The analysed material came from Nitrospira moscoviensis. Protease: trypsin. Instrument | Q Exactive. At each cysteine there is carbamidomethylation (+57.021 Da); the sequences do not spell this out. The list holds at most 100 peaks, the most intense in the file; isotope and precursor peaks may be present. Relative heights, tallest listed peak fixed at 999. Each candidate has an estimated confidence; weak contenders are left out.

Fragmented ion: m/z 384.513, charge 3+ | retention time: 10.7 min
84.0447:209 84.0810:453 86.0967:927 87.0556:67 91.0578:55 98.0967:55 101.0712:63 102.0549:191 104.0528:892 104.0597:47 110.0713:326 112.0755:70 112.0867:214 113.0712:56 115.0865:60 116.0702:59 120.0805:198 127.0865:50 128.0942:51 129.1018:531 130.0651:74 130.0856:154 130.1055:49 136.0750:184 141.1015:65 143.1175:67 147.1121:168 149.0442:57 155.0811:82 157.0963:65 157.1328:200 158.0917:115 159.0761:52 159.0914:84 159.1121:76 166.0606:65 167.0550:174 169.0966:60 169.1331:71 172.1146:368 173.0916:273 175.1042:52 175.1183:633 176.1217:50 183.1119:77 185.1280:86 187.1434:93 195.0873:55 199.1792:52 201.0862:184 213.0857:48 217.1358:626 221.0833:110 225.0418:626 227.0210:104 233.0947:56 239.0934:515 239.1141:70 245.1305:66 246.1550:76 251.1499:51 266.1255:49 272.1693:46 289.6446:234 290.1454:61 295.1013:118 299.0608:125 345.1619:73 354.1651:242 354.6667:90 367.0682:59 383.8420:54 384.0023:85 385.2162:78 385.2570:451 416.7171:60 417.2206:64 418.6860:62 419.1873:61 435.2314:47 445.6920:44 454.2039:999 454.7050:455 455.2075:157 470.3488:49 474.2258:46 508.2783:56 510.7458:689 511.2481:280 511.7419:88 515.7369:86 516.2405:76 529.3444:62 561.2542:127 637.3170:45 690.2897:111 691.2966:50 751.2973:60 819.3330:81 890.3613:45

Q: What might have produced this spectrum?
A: MLAEESCRR, near certain, 99%

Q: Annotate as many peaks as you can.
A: 84.04 (Imm-E-H2O); 86.10 (Imm-L/I); 102.05 (Imm-E); 104.05 (Imm-M); 112.09 (Imm-R-NH3); 157.13 (int(LA-CO)); 158.09 (y1-NH3+); 173.09 (int(AE-CO)); 175.12 (y1+); 176.12 (y1+ iso1); 185.13 (int(LA)); 201.09 (int(AE)); 217.14 (a2+); 245.13 (b2+); 289.64 (y4++); 290.15 (y4++ iso1); 345.16 (y5-H2O++); 354.17 (y5++); 354.67 (y5++ iso1); 418.69 (y6++); 419.19 (y6++ iso1); 445.69 (y7-NH3++); 454.20 (y7++); 454.71 (y7++ iso1); 455.21 (y7++ iso2); 474.23 (y3-NH3+); 510.75 (y8++); 511.25 (y8++ iso1); 561.25 (y4-NH3+); 690.29 (y5-NH3+); 691.30 (y5-NH3+ iso1); 819.33 (y6-NH3+)

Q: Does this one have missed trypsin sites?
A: 1 missed, following R8.

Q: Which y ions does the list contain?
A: y1, y4, y5, y6, y7 and y8.

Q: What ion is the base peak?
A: At m/z 454.2039: y7++, corresponding to the last 7 residues (AEESCRR), charge 2+.